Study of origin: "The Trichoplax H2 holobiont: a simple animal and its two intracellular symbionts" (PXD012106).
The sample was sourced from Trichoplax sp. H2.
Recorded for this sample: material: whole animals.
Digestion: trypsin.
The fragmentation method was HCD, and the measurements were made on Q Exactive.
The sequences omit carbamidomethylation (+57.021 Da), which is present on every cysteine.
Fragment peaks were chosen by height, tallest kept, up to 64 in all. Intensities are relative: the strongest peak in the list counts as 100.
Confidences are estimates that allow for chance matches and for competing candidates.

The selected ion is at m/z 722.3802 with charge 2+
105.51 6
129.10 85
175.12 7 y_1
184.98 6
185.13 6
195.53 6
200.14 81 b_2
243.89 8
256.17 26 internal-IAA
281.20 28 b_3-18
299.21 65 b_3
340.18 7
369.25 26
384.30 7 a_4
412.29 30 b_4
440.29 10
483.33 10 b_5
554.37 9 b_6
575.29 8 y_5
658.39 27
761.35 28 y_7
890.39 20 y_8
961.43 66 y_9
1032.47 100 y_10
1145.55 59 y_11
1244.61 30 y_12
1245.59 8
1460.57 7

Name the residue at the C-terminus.
Arginine, R.

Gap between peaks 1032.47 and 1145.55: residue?
Between the peaks lies a gap of 113.08, matching leucine or isoleucine (L/I), for which the residue mass is 113.08.

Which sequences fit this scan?
- AKVIAAEGEQNASR, 0.99

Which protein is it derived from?
Band 7 domain-containing protein (TRIADDRAFT_63487, B3RKW0, Trichoplax adhaerens), residues 223 to 236.

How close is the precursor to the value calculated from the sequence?
Compared with the calculated m/z (722.3812), the error amounts to -1.3 ppm.

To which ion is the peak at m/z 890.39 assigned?
Peak at m/z 890.39, assigned y_8: the last 8 residues (EGEQNASR), charge 1+.

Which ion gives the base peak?
The signal at m/z 1032.47 corresponds to y_10, namely the last 10 residues (AAEGEQNASR), charge 1+.